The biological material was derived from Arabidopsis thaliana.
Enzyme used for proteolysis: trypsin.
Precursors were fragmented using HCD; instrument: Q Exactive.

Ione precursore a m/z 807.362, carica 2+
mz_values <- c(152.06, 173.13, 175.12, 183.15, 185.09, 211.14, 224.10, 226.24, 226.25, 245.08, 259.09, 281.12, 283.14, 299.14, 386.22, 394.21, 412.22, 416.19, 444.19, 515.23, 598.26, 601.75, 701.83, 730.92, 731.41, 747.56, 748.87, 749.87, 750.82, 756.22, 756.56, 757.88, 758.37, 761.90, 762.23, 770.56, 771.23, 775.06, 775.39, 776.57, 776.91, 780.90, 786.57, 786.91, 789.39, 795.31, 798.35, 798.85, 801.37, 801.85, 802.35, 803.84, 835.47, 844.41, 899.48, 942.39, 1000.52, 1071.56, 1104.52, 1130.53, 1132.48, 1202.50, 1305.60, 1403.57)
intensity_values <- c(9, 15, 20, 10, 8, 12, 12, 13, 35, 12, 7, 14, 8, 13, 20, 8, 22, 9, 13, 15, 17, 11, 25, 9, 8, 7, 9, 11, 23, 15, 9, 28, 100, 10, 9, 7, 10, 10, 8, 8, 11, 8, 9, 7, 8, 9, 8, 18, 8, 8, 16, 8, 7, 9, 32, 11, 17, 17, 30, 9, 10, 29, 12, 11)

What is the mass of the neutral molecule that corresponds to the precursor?
1612.709 Da, which is the difference m/z − 1.00728 multiplied by 2.

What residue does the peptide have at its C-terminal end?
R, that is, arginine.

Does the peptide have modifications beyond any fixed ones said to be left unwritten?
Yes, the peptide has phosphorylation on S11.

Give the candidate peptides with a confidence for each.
{"IPSNPYFNGAS(+79.97)PNR": "99%"}

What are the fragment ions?
175.12 y1 +R | 386.22 y3 +PN | 795.31 y7 | 942.39 y8 +F | 1202.50 y10 +PY | 601.75 y10(2+) | 1403.57 y12 +SN | 750.82 y13(2+) +P | 211.14 b2 +IP | 412.22 b4 +SN | 844.41 y8-H3PO4 | 1104.52 y10-H3PO4 | 1305.60 y12-H3PO4 | 701.83 y13-H3PO4(2+) | 394.21 b4-H2O | 1130.53 b11-H3PO4 | 183.15 a2 | 758.37 precursor-H3PO4(2+) | 798.35 precursor-H2O(2+) | 798.85 precursor-NH3(2+) | 185.09 internal-PS | 281.12 internal-PSN-H2O | 299.14 internal-PSN